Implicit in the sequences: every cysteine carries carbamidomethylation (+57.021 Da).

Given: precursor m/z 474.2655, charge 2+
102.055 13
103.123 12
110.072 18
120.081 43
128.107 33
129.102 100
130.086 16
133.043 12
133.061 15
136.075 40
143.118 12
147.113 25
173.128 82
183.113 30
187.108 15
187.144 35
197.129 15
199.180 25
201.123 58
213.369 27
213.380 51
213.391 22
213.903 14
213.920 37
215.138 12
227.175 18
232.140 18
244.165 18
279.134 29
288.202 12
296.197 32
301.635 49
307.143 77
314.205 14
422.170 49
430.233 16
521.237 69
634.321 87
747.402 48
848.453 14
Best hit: VTIIVDCK
Estimated probability: 99%
Mass error: +0.7 ppm
Matched intensity: 62%
Interpreted peaks: 147.113 (y1 +K) | 307.143 (y2 +C) | 422.170 (y3 +D) | 521.237 (y4 +V) | 634.321 (y5 +I) | 747.402 (y6 +I) | 848.453 (y7 +T) | 201.123 (b2 +VT) | 314.205 (b3 +I) | 129.102 (y1-H2O) | 130.086 (y1-NH3) | 183.113 (b2-H2O) | 296.197 (b3-H2O) | 173.128 (a2) | 187.144 (int(TI-CO)) | 197.129 (int(TI-H2O)) | 199.180 (int(II-CO)) | 215.138 (int(TI)) | 227.175 (int(II)) | 133.043 (Imm-C(cam))

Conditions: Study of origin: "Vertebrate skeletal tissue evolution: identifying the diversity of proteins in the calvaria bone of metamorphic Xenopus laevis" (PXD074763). In terms of species, the sample is from Xenopus laevis. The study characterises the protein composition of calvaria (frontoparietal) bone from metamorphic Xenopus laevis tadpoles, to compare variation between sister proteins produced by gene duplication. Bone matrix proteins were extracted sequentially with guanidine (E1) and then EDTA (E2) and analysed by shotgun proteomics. Experimental condition: material: calvaria bone (frontoparietal); time: stage NF60 (metamorphic tadpole). Peptides were produced with trypsin as the protease. Precursors were fragmented using HCD; instrument: Q Exactive HF-X.